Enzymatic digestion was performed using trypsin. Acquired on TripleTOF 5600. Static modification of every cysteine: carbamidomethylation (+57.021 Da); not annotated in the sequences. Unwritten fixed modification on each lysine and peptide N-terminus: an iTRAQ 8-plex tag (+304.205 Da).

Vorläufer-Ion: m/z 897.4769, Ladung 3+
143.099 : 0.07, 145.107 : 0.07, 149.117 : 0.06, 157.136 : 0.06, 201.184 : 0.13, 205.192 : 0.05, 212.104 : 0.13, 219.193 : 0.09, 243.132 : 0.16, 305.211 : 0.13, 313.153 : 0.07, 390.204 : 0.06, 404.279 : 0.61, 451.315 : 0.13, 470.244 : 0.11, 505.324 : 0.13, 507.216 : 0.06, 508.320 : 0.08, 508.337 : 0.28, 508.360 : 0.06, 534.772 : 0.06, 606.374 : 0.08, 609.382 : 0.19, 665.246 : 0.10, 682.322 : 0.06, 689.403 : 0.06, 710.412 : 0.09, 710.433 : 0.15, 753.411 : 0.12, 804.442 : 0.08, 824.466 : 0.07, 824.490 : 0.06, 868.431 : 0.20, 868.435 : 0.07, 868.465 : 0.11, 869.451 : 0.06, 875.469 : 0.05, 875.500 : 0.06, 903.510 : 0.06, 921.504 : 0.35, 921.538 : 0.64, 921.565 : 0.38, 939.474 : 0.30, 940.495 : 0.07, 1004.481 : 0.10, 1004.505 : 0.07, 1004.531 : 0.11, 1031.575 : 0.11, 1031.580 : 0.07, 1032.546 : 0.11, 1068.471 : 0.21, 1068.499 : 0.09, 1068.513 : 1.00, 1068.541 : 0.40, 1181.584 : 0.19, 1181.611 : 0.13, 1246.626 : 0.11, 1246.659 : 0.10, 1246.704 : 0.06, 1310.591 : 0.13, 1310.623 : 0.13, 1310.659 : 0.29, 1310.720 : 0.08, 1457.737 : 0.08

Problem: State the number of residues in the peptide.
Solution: Residue count: 19.

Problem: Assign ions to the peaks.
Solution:
y1 +K 451.32
y2 +G 508.34
y3 +T 609.38
y4 +T 710.43
y5 +N 824.47
y6 +P 921.54
b1 +V 404.28
b2 +T 505.32
b3 +T 606.37
b4 +M(+15.99) 753.41
b5 +D 868.44
b6 +A 939.47
b7 +E 1068.51
b8 +L 1181.61
b9 +E 1310.66
y6-H2O 903.51
y7-H2O 1031.58
y7-NH3 1032.55
b5-CH4SO 804.44
b6-CH4SO 875.47
int(PN) 212.10
int(EL) 243.13
int(LEF) 390.20
whole tag 305.21

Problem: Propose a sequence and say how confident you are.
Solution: VTTM(+15.99)DAELEFAIQPNTTGK (prob. 99%)

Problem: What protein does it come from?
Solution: FERM domain-containing protein (MSN, A0ABI7X2K5), residues 85 to 103; the same sequence is also encoded elsewhere (other genes: 2).

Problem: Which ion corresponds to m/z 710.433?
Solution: At m/z 710.433: y4, corresponding to the last 4 residues (TTGK), charge 1+.

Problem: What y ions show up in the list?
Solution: y1, y2, y3, y4, y5 and y6.

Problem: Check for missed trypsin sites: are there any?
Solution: It has none.